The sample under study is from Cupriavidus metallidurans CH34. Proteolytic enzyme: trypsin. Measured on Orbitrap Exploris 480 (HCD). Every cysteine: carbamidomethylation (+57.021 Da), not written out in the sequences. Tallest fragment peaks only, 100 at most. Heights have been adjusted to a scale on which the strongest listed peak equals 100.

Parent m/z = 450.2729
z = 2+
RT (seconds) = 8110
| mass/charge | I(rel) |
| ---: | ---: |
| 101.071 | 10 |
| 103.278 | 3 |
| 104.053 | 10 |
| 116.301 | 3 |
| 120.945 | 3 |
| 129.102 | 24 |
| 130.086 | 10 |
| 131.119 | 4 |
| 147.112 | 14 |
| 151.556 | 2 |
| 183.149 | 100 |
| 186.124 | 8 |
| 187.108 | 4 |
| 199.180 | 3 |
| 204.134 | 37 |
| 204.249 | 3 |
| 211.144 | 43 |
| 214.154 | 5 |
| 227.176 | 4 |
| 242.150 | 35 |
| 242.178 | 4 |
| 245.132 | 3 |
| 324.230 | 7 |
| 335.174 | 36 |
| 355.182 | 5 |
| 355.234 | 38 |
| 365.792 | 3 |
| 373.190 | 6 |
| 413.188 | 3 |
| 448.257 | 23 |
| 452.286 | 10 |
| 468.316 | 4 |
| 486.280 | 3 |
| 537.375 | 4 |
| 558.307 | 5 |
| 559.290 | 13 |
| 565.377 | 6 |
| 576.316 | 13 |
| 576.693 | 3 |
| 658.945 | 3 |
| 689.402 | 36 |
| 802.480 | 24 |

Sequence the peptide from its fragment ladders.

Precursor record: m/z 450.2729 | charge 2+ | neutral mass 898.531 Da.

From a start of water plus a proton (19.018), the y ions read from the C-terminal end:
y1 147.112: +128.094 = K
y2 204.134: +57.022 = G
y3 335.174: +131.040 = M
y4 448.257: +113.083 = L/I
y5 576.316: +128.059 = Q
y6 689.402: +113.086 = L/I
y7 802.480: +113.078 = L/I
Gap from the last y ion to MH+: 97.06 = P

b ladder, read from the N-terminal end, beginning with a proton (1.007):
b2 211.144: +210.137 = a gap that fits L/I + P (order open)
b3 324.230: +113.086 = L/I
b4 452.286: +128.056 = Q
b5 565.377: +113.091 = L/I
Interval from the last b ion to the full peptide (MH+ less H2O): 316.15 = a gap that fits C(+57.02) + R (order open)

The peptide comes out as PLLQLMGK, calculated mass 898.531 Da. The steps do not tell L from I, so the letters chosen there are not shown by the ladders.

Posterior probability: 0.99
Fragment annotation: imm(Q) = 101.071, imm(M) = 104.053, y1-H2O = 129.102, y1-NH3 = 130.086, y1 = 147.112, a2 = 183.149, y2-H2O = 186.124, y2-NH3 = 187.108, internal LL-CO = 199.180, y2 = 204.134, b2 = 211.144, internal LQ-CO = 214.154, internal LL = 227.176, internal LQ = 242.150, internal LM = 245.132, b3 = 324.230, y3 = 335.174, internal LLQ = 355.234, internal QLM = 373.190, y4 = 448.257, b4 = 452.286, internal LLQL = 468.316, a5 = 537.375, y5-NH3 = 559.290, b5 = 565.377, y5 = 576.316, y6 = 689.402, y7 = 802.480